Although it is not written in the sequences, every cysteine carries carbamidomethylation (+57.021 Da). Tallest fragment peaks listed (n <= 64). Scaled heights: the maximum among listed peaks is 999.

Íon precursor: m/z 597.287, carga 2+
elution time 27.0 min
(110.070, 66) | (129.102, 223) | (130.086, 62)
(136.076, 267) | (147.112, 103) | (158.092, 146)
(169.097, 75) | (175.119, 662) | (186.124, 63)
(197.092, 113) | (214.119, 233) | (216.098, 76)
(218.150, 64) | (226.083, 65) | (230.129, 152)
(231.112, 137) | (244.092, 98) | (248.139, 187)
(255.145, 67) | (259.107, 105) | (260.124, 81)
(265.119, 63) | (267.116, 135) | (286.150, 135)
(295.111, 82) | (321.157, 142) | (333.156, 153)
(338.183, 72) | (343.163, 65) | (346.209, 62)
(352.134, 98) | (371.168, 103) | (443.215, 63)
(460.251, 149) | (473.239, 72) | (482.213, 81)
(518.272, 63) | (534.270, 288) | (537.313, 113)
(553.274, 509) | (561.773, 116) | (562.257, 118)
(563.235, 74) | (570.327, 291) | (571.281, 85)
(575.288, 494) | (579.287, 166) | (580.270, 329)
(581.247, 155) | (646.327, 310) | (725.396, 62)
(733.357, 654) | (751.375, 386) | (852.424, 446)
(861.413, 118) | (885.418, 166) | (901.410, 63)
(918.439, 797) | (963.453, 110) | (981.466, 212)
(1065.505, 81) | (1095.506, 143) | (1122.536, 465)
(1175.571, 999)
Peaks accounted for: 175.119 = y1, 518.272 = y4, 575.288 = y5, 646.327 = y6, 733.357 = y7, 861.413 = y8, 918.439 = y9, 1065.505 = y10, 333.156 = b3, 158.092 = y1-17, 286.150 = y2-17, 901.410 = y9-17, 259.107 = b2-17, 248.139 = a2, 216.098 = internal SAG
Candidates:
1) QFGQSAGSQQR | 99%
Mods: none
Chemical formula: C48H76N18O18
Monoisotopic mass: 1192.5585 Da
Share of listed intensity explained: 33%
Backbone bonds with an ion: 8 of 10
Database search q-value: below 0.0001
Neutral mass: 1192.559 Da

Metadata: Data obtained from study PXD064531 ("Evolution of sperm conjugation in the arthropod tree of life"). The sample: organism: Cuerna striata; material: spermatostyles (pooled from several males); extract: SDS-PAGE gel slice, in-gel tryptic digest; fraction: gel slice 2. Digestion enzyme: trypsin. The experiment used Orbitrap Fusion Lumos as its mass spectrometer.